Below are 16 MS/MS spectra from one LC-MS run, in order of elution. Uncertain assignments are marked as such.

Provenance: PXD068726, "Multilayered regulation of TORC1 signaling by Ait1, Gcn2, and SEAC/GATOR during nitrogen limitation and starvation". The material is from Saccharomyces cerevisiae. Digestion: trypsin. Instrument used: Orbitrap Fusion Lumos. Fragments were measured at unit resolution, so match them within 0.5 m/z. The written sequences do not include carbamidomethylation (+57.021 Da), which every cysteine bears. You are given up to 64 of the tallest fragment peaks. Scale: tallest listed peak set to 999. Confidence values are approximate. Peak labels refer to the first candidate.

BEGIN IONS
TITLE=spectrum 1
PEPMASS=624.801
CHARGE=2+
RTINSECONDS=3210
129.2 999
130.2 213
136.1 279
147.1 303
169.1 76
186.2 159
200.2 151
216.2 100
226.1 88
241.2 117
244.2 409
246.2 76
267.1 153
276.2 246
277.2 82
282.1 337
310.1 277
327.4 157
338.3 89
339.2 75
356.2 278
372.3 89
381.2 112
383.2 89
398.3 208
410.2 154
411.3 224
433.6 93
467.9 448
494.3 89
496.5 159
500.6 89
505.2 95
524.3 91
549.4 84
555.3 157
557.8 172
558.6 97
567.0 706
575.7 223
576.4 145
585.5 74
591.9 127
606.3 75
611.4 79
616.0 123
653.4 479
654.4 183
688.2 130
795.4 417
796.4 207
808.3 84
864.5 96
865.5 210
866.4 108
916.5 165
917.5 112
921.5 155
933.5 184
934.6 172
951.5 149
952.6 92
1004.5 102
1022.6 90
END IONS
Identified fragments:
mz,ion
147.1,y(1) +K
310.1,y(2) +Y
411.3,y(3) +T
524.3,y(4) +L
611.4,y(5) +S
795.4,y(7) +PS
398.3,y(7)^2
200.2,b(2) +KA
129.2,y(1)-18
864.5,y(8)-98
951.5,y(9)-98
1022.6,y(10)-98
356.2,b(4)-98
921.5,b(9)-18
1004.5,b(10)-98
616.0,p-18^2
136.1,imm(Y)
796.4,y(7)+i
952.6,y(9)-98+i
Putative peptide: KASS(+79.97)PSSLTYK
Certainty: moderate
Other candidates: KAS(+79.97)SPSSLTYK - very weak
Too few site-determining ions to place the modification firmly.

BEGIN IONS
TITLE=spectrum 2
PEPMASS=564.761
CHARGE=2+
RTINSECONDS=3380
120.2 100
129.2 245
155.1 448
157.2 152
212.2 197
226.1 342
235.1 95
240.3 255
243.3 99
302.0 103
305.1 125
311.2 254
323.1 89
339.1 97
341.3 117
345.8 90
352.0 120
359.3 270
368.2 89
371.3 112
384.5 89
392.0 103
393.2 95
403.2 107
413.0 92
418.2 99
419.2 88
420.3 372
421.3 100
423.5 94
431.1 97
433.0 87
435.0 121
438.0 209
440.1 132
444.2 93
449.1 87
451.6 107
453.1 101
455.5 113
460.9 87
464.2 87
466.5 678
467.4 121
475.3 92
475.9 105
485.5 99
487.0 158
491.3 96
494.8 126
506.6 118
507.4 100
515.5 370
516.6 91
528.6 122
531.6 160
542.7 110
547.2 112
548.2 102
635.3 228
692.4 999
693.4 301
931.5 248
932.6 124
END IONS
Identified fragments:
mz,ion
420.3,y(4)
635.3,y(6) +SQ
692.4,y(7) +G
487.0,y(9)^2 +S(+79.97)I
157.2,b(2) +VG
931.5,y(10)-98
466.5,y(10)-98^2
226.1,b(3)-98
339.1,b(4)-98
129.2,a(2)
403.2,y(4)-17 or y(8)^2
421.3,y(4)+i
693.4,y(7)+i
932.6,y(10)-98+i
Putative peptide: VGS(+79.97)IGSQSASR
Certainty: very strong
Other candidates: none
Monoisotopic mass: 1127.4972 Da | Explained intensity: 39% | Order taken from the database: V1-G2, S3-I4, S6-Q7, S8-R11

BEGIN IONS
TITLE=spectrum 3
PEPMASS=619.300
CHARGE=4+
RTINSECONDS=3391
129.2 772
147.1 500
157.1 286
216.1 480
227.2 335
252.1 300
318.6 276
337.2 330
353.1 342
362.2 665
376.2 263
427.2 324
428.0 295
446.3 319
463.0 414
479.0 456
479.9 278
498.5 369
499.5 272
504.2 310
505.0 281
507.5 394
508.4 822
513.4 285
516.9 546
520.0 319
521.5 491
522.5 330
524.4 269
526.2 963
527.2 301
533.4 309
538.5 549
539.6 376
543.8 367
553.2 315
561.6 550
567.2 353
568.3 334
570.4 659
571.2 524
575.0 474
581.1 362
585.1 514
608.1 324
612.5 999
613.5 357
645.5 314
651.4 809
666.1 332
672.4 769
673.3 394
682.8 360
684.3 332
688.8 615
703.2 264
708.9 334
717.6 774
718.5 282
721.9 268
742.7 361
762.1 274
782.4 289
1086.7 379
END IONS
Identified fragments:
mz,ion
147.1,y(1) +K
446.3,y(4) +EAV
672.4,y(6) +PE
1086.7,y(10)
612.5,y(11)^2 +H
717.6,y(13)^2 +PI
703.2,b(13)-98^2
782.4,y(7)-18 or y(21)^3
673.3,y(6)+i
Putative peptide: ETERS(+79.97)PSSSPIHNATKPEEAVK
Certainty: weak
Other candidates: ETERSPSSS(+79.97)PIHNATKPEEAVK - very weak; ET(+79.97)ERSPSSSPIHNATKPEEAVK - very weak; ETERSPS(+79.97)SSPIHNATKPEEAVK - very weak
Too few site-determining ions to place the modification firmly.

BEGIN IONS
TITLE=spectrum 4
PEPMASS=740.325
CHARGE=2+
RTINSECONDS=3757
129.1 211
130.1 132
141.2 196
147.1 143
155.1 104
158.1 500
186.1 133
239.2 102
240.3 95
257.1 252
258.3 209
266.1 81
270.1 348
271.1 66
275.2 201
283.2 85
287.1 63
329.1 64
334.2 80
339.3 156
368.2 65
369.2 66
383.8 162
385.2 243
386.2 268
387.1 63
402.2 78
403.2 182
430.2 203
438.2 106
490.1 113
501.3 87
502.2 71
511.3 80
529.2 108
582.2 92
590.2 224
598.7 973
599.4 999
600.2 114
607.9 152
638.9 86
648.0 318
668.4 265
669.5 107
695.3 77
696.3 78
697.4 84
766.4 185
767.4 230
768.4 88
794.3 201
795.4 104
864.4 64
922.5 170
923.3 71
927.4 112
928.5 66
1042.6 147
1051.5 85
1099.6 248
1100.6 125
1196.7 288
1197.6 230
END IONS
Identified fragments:
mz,ion
147.1,y(1) +K
275.2,y(2) +Q
403.2,y(3) +Q
599.4,y(5) +PV
766.4,y(6) +S(+79.97)
383.8,y(6)^2
648.0,y(11)^2
186.1,b(2) +NA
283.2,b(3) +P
129.1,y(1)-18
257.1,y(2)-18
385.2,y(3)-18
386.2,y(3)-17
668.4,y(6)-98
767.4,y(7)-98
927.4,y(8)-98
1042.6,y(9)-98
1099.6,y(10)-98
266.1,b(3)-17
438.2,b(5)-17
696.3,b(7)-18
697.4,b(7)-17
864.4,b(8)-17
158.1,a(2)
387.1,y(3)-17+i
600.2,y(5)+i
669.5,y(6)-98+i
768.4,y(7)-98+i
928.5,y(8)-98+i
1100.6,y(10)-98+i
Putative peptide: NAPGDCVS(+79.97)PVQQK
Certainty: very strong
Other candidates: none
Monoisotopic mass: 1478.6225 Da | Explained intensity: 53% | Order taken from the database: N1-A2, G4-V7, P9-V10

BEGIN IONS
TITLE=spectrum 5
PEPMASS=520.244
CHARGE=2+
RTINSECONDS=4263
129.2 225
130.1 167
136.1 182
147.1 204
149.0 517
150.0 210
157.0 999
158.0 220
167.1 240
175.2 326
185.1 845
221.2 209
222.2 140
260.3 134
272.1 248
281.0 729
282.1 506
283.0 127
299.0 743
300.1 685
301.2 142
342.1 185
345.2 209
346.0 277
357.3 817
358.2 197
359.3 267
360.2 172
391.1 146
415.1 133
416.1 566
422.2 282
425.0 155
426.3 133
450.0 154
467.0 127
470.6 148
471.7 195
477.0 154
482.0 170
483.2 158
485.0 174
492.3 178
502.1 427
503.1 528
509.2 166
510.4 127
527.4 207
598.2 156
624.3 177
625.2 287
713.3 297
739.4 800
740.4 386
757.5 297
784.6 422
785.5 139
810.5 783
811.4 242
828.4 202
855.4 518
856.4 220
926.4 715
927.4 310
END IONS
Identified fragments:
mz,ion
147.1,y(1) +K
260.3,y(2) +L
357.3,y(3) +P
625.2,y(5) +TS(+79.97)
740.4,y(6) +D
855.4,y(7) +D
926.4,y(8) +A
185.1,b(2) +IA
415.1,b(4) +DD
129.2,y(1)-18
426.3,y(4)-98
757.5,y(7)-98
828.4,y(8)-98
167.1,b(2)-18
157.0,a(2)
272.1,a(3)
358.2,y(3)+i
856.4,y(7)+i
927.4,y(8)+i
Putative peptide: IADDTS(+79.97)PLK
Certainty: strong
Other candidates: none
Monoisotopic mass: 1038.4635 Da | Explained intensity: 35% | Order taken from the database: T5-S6

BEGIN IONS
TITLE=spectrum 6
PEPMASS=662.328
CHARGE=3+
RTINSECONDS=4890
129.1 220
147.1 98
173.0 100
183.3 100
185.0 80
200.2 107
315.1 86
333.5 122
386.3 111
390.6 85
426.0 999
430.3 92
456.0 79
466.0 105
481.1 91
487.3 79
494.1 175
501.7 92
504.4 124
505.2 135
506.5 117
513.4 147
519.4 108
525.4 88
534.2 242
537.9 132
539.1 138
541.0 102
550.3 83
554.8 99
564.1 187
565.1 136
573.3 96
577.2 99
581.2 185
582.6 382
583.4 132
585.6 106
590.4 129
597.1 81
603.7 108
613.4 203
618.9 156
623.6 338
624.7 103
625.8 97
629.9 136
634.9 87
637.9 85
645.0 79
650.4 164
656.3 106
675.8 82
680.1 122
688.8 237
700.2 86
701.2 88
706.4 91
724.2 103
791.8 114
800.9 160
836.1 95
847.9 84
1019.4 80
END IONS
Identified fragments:
mz,ion
581.2,y(5)
426.0,y(7)^2 +LR
582.6,y(10)^2 +PTD
800.9,b(14)^2
623.6,y(11)-98^2
836.1,y(15)-98^2
494.1,b(5)-18
519.4,b(10)-98^2
629.9,p-98^3
Putative peptide: ESASHET(+79.97)PTDLRPVIPR
Certainty: moderate
Other candidates: ESAS(+79.97)HETPTDLRPVIPR - very weak
Too few site-determining ions to place the modification firmly.

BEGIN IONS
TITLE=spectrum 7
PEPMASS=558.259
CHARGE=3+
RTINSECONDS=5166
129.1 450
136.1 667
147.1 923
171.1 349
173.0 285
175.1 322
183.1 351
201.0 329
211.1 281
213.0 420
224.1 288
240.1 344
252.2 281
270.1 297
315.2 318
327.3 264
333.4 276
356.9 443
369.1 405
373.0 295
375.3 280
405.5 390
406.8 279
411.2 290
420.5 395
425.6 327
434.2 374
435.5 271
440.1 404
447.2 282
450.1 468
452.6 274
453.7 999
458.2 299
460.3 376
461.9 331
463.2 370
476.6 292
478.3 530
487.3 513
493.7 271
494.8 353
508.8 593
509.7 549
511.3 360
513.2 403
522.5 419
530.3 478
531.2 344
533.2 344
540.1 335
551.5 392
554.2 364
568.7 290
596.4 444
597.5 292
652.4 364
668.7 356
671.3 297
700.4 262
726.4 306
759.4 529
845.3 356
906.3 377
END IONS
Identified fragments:
mz,ion
596.4,y(5)
759.4,y(6) +Y
453.7,y(7)^2 +F
375.3,b(4)
147.1,a(2)
175.1,y(1) or b(2)
458.2,b(5)-98 or b(8)^2
136.1,imm(Y)
Putative peptide: SSTVT(+79.97)PNFYGNHLR
Certainty: weak
Other candidates: SST(+79.97)VTPNFYGNHLR - very weak; SS(+79.97)TVTPNFYGNHLR - very weak; S(+79.97)STVTPNFYGNHLR - very weak
Too few site-determining ions to place the modification firmly.

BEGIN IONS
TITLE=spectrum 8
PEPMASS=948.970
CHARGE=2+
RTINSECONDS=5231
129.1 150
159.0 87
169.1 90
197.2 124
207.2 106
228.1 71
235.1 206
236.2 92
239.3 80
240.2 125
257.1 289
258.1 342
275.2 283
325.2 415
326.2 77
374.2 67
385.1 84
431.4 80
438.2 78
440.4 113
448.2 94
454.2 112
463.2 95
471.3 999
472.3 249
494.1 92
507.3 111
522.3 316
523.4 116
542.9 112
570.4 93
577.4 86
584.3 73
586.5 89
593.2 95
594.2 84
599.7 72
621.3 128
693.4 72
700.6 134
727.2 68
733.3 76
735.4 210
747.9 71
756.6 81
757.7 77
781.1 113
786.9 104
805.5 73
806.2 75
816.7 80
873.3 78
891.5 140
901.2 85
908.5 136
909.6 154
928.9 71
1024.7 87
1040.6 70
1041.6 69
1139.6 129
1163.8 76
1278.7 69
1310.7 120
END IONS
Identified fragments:
mz,ion
275.2,y(2) +QK
374.2,y(3) +V
471.3,y(4) +P
584.3,y(5) +I
908.5,y(8) +PNL
159.0,b(2) +SA
385.1,b(4) +EP
522.3,b(5) +H
621.3,b(6) +V
735.4,b(7) +N
129.1,y(1)-18
257.1,y(2)-18
258.1,y(2)-17
747.9,y(13)-18^2
756.6,y(14)-98^2
593.2,a(6)
891.5,b(9)-98 or y(8)-17
472.3,y(4)+i
523.4,b(5)+i
Putative peptide: SAEPHVNSS(+79.97)PNLIPVQK
Certainty: moderate
Other candidates: SAEPHVNS(+79.97)SPNLIPVQK - very weak
Too few site-determining ions to place the modification firmly.

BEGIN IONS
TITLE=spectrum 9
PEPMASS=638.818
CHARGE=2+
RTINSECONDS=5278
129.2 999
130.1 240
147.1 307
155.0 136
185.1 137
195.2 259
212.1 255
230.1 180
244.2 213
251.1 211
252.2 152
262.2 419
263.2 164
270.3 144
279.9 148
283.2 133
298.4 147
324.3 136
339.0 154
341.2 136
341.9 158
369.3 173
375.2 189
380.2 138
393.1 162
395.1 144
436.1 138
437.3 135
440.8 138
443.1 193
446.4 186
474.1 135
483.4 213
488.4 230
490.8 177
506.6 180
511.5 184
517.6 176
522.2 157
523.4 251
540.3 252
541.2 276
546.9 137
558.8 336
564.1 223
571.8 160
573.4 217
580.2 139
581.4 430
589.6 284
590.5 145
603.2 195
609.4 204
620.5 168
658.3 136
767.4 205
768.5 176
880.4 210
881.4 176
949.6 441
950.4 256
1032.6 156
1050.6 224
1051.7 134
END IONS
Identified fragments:
mz,ion
147.1,y(1) +K
262.2,y(2) +D
375.2,y(3) +L
522.2,y(4) +F
609.4,y(5) +S
767.4,y(7) +AS
880.4,y(8) +L
440.8,y(8)^2
230.1,b(2) +KT
581.4,b(5) +S(+79.97)LA
129.2,y(1)-18
244.2,y(2)-18
949.6,y(9)-98
1050.6,y(10)-98
212.1,b(2)-18
380.2,b(3)-17
483.4,b(5)-98
1032.6,b(10)-98
950.4,y(9)-98+i
1051.7,y(10)-98+i
Putative peptide: KTS(+79.97)LASSFLDK
Certainty: strong
Other candidates: KT(+79.97)SLASSFLDK - very weak
Too few site-determining ions to place the modification firmly.
Monoisotopic mass: 1275.6112 Da | Explained intensity: 41% | Order taken from the database: K1-T2

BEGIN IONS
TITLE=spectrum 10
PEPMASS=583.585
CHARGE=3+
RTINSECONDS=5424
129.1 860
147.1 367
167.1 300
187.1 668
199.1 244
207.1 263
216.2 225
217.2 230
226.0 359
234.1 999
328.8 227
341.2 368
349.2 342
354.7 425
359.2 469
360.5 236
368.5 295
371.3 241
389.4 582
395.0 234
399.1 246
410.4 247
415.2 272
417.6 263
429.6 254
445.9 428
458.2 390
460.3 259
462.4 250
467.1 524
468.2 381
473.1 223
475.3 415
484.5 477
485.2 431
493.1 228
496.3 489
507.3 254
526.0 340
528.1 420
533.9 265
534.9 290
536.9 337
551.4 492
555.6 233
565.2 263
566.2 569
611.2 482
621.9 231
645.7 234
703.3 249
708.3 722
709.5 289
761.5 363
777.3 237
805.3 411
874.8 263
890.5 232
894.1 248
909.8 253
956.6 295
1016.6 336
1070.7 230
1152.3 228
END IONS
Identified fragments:
mz,ion
147.1,y(1) +K
234.1,y(2) +S
349.2,y(3) +D
496.3,y(4) +F
611.2,y(5) +D
708.3,y(6) +P
354.7,y(6)^2
359.2,b(3) +DKD
458.2,b(4) +V
761.5,b(7) +SDT
129.1,y(1)-18
217.2,y(2)-17
777.3,y(7)-98
389.4,y(7)-98^2
890.5,y(8)-98
445.9,y(8)-98^2
216.2,a(2) or y(2)-18
551.4,p-98^3
Putative peptide: DKDVSDTLS(+79.97)PDFDSK
Certainty: strong
Other candidates: none
Monoisotopic mass: 1747.7190 Da | Explained intensity: 37% | Order taken from the database: D1-D3, S5-T7, L8-S9

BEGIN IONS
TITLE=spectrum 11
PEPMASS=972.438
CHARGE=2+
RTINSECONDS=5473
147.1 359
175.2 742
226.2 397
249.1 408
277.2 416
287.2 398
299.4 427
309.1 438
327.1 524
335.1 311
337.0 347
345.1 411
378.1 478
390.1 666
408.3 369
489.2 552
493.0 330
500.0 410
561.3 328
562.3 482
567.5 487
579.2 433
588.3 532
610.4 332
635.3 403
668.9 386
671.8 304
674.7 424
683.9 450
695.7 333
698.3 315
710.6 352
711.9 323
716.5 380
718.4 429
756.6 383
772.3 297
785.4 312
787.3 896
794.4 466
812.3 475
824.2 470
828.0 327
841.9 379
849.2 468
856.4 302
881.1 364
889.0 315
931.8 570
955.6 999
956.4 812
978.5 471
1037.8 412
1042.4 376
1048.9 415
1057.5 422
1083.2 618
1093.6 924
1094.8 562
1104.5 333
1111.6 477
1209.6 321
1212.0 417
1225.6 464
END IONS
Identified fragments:
mz,ion
175.2,y(1) +R
390.1,y(3) +SQ
489.2,y(4) +V
588.3,y(5) +V
716.5,y(6) +Q
787.3,y(7) +A
955.6,y(9) +PA
1209.6,y(11) +SS(+79.97)
345.1,b(3) +ENT
1111.6,y(11)-98
1225.6,y(12)-98
327.1,b(3)-18
772.3,b(15)-98^2
Putative peptide: ENTFENSS(+79.97)PAAQVVSQR
Certainty: strong
Other candidates: ENTFENS(+79.97)SPAAQVVSQR - very weak
Too few site-determining ions to place the modification firmly.
Monoisotopic mass: 1942.8422 Da | Explained intensity: 25% | Order taken from the database: E1-T3, F4-N6, S7-S8, P9-A10, S15-Q16

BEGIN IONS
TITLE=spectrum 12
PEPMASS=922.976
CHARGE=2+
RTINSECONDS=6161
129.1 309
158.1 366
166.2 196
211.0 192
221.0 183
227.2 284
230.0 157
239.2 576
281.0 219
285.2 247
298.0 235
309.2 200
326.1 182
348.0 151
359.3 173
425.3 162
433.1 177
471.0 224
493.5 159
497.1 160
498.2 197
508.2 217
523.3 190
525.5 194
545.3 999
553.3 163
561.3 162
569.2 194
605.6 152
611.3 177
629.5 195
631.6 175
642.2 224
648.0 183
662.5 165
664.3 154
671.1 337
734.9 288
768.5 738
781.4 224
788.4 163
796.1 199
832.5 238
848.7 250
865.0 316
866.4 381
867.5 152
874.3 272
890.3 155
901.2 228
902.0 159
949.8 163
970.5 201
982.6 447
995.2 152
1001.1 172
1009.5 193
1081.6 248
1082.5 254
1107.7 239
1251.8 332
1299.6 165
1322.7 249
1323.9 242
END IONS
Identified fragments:
mz,ion
545.3,y(5)
239.2,b(2) +HT
326.1,b(3) +S
425.3,b(4) +V
553.3,b(6) +AG
158.1,y(1)-17
671.1,y(7)-98
768.5,y(8)-98
982.6,y(10)-98
1081.6,y(11)-98
1251.8,y(13)-98
1322.7,y(14)-98
221.0,b(2)-18
1299.6,b(14)-98
211.0,a(2)
298.0,a(3)
866.4,y(8) or b(9)
874.3,p-98^2
Putative peptide: HTSVAGLVTIPGS(+79.97)PTTAR
Certainty: strong
Other candidates: none
Monoisotopic mass: 1843.9193 Da | Explained intensity: 40% | Order taken from the database: H1-T2, A5-G6, L7-S13, P14-R18

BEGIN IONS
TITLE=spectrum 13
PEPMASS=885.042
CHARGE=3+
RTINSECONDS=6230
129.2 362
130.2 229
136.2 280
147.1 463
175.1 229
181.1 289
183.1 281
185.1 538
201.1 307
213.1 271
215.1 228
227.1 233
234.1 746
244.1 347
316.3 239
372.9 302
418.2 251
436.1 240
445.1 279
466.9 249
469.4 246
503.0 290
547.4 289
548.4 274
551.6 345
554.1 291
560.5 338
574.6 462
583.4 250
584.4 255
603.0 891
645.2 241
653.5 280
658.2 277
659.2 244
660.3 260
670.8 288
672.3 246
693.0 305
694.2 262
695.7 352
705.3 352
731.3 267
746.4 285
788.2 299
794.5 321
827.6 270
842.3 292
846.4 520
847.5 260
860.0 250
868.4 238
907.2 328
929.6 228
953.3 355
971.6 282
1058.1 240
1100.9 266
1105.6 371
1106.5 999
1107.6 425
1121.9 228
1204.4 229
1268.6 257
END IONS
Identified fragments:
mz,ion
147.1,y(1) +K
234.1,y(2) +S
418.2,y(4) +AI
547.4,y(5) +E
1204.4,y(10)
603.0,y(10)^2
129.2,y(1)-18
731.3,y(7)-98
1106.5,y(10)-98
1268.6,y(23)-18^2
660.3,b(7)-17
746.4,b(8)-18
846.4,y(8)-98 or b(16)-18^2
136.2,imm(Y)
Putative peptide: VASM(+15.99)NSASLQDEAEPYDS(+79.97)DEAISK
Certainty: strong
Other candidates: none
Monoisotopic mass: 2652.0786 Da | Explained intensity: 30% | Order taken from the database: V1-E14, P15-D19, A21-I22

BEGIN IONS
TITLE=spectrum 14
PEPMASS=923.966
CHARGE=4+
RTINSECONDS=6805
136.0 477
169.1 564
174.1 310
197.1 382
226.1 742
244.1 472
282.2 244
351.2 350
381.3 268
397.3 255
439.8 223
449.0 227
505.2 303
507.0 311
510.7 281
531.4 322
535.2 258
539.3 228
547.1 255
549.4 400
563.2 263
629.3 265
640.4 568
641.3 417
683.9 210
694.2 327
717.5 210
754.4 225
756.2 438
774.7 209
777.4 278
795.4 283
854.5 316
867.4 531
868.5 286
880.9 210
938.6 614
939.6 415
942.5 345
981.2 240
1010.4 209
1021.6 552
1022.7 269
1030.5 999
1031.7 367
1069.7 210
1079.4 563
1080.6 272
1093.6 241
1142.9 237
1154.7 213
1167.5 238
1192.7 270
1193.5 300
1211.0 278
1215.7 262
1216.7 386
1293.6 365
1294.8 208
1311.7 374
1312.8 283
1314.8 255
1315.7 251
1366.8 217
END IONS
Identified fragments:
mz,ion
244.1,y(2) +PK
381.3,y(3) +H
539.3,y(5) +SA
640.4,y(6) +T
867.4,y(8) +NI
938.6,y(9) +A
1215.7,y(11) +NY
1314.8,y(12) +V
756.2,y(14)^2 +PV
1079.4,y(20)^2
1010.4,b(10)
549.4,b(11)^2 +S
1311.7,b(13) +IT
282.2,b(3)-17
1192.7,b(12)-18
174.1,a(2)
1030.5,y(19)^2 or y(20)-98^2
1142.9,y(22)-98^2 or y(21)^2
1293.6,b(13)-18 or y(25)-98^2
136.0,imm(Y)
868.5,y(8)+i
1312.8,b(13)+i
1315.7,y(12)+i
Putative peptide: NSPAFPTHSASITPQPLAS(+79.97)PTPVVNYANITSAHPK
Certainty: moderate
Other candidates: NSPAFPTHSASITPQPLASPT(+79.97)PVVNYANITSAHPK - very weak
Too few site-determining ions to place the modification firmly.

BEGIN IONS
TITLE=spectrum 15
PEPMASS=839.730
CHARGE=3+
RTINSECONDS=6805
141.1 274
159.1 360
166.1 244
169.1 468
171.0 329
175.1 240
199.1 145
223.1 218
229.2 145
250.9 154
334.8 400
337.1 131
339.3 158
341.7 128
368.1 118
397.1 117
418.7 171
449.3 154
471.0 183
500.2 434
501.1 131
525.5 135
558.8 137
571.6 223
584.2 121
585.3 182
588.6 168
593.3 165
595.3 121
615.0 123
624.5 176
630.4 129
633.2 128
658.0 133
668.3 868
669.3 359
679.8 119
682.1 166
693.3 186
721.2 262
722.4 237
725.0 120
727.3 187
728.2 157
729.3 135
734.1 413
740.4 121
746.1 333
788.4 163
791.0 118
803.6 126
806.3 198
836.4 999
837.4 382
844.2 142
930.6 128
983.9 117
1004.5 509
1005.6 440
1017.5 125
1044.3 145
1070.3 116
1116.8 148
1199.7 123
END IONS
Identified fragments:
mz,ion
175.1,y(1) +R
500.2,y(4) +PVE
668.3,y(6) +PA
334.8,y(6)^2
836.4,y(8) +PA
418.7,y(8)^2
1004.5,y(10) +PA
171.0,b(2) +AV
806.3,b(15)^2
585.3,b(6)-18
501.1,y(4)+i
669.3,y(6)+i
837.4,y(8)+i
Putative peptide: AVVEGFDETSAEPT(+79.97)PAPAPAPVER
Certainty: strong
Other candidates: none
Monoisotopic mass: 2516.1472 Da | Explained intensity: 36% | Order taken from the database: A1-V2, V3-T14, P17-A18, P19-A20, P21-E23

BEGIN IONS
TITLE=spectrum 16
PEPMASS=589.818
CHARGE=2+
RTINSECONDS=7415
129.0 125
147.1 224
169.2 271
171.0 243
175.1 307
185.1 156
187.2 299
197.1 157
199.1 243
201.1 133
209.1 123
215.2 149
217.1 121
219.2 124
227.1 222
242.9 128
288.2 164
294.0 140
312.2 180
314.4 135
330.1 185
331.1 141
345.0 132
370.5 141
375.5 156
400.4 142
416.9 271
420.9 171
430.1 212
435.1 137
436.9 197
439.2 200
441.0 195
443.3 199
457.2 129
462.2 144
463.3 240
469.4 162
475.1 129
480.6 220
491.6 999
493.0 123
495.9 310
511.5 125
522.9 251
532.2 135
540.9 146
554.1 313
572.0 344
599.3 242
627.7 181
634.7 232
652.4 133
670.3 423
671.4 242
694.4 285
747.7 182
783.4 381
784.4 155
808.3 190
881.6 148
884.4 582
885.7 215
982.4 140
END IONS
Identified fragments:
mz,ion
175.1,y(1) +R
288.2,y(2) +I
881.6,y(7)
982.4,y(8) +T
197.1,b(2) +VP
599.3,y(5)-98
670.3,y(6)-98
783.4,y(7)-98
884.4,y(8)-98
169.2,a(2)
491.6,y(8)^2 or y(9)-98^2
671.4,y(6)-98+i
784.4,y(7)-98+i
Putative peptide: VPTLAS(+79.97)LEIR
Certainty: very strong
Other candidates: none
Monoisotopic mass: 1177.6108 Da | Explained intensity: 31% | Order taken from the database: V1-P2, L4-E8